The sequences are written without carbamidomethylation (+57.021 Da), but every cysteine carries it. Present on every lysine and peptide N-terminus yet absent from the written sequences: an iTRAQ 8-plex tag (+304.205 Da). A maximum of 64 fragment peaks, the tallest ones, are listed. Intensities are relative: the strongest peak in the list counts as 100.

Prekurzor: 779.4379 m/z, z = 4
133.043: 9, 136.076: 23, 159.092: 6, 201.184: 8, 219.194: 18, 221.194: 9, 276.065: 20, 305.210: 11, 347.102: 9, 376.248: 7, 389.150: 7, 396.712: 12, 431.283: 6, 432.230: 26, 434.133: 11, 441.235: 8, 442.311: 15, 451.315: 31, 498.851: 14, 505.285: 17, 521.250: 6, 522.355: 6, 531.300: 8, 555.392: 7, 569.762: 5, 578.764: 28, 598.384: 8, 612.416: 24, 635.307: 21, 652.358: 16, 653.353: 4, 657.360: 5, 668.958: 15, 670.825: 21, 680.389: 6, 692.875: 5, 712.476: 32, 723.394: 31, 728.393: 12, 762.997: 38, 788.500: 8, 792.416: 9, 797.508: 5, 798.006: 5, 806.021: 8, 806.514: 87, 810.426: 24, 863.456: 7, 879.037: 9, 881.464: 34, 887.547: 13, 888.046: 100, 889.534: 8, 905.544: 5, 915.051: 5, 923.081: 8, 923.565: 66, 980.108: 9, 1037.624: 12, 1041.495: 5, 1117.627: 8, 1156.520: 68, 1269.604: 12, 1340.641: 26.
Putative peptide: AEFASACDLAYSTSLNLLKK, probability 99%
Calculated mass: 3113.7199 Da; Share of listed intensity explained: 75%; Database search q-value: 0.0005; Protein match: Uncharacterized protein (PHATRDRAFT_44343, B7FTS5); Location: 61-80; Protein's organism: Phaeodactylum tricornutum; Observed mass: 3113.722 Da; Order not fixed by the main ion series: none
Identified fragments:
888.046 y10^2
806.514 y9^2
1156.520 b8
923.565 y11^2
762.997 y8^2
881.464 b6
712.476 y7^2
723.394 b4
451.315 y1
1340.641 b10
810.426 b5
612.416 y5^2
136.076 imm(Y)
276.065 int(CD)
505.285 b2
652.358 b3
668.958 y6^2
442.311 y2^2
498.851 y3^2
1269.604 b9
1037.624 y13^2
305.210 intact tag
434.133 int(SACD)
792.416 b5-18
879.037 y10-18^2
347.102 int(ACD)
980.108 y12^2
133.043 imm(C(cam))
1117.627 y14^2
555.392 y4^2
863.456 b6-18
389.150 int(CDL)
376.248 b1
798.006 y9-17^2
1041.495 b7
797.508 y9-18^2
915.051 y11-17^2

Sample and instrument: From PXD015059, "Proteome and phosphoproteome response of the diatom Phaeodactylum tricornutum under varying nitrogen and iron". Organism of origin: Phaeodactylum tricornutum. Digested with trypsin. Instrument | LTQ Orbitrap Velos.